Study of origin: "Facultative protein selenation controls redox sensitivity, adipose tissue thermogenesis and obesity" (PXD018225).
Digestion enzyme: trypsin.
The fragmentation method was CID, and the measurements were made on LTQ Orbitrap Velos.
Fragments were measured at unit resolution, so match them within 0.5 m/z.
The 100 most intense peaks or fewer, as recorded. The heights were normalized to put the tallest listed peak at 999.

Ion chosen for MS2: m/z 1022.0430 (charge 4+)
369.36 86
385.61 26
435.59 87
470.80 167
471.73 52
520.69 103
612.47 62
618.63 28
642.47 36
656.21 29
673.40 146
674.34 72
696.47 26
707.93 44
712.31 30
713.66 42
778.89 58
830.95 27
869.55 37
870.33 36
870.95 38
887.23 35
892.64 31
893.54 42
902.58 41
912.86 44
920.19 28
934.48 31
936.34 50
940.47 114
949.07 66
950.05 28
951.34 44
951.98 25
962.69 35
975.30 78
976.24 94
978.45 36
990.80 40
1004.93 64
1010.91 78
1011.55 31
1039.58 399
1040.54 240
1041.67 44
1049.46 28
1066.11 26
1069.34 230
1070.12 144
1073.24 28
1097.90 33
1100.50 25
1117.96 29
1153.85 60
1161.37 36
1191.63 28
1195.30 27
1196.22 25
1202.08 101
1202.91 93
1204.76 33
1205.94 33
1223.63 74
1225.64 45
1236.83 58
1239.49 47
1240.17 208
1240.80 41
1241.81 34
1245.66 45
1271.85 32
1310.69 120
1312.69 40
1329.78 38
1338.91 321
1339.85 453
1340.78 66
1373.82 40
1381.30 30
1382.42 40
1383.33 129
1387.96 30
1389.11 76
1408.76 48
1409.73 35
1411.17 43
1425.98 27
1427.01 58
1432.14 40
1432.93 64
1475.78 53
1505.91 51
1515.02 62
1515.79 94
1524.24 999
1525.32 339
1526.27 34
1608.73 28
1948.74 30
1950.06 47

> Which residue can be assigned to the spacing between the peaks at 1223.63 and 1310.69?
Between the peaks lies a gap of 87.06, matching serine (S), for which the residue mass is 87.03.

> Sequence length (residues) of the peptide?
Its length is 35 residues.

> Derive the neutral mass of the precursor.
It is 4084.143 Da, since (m/z − 1.00728) × 4 gives that value.

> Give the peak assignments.
y3	369.36
y10	1223.63
y11	1310.69
y19^2	1153.85
y23^2	1338.91
y24^2	1382.42
y25^2	1425.98
y27^2	1524.24
b4	673.40
b6	869.55
b6^2	435.59
b7	940.47
b7^2	470.80
b8	1039.58
b17^2	1069.34
b19^2	1161.37
b4 iso1	674.34
b8 iso1	1040.54

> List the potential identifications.
(+229.16)-DTLNPVAVPVSSPTATK(+229.16)PSPANTASPC(+125.05)TSNINPPR
ID confidence: high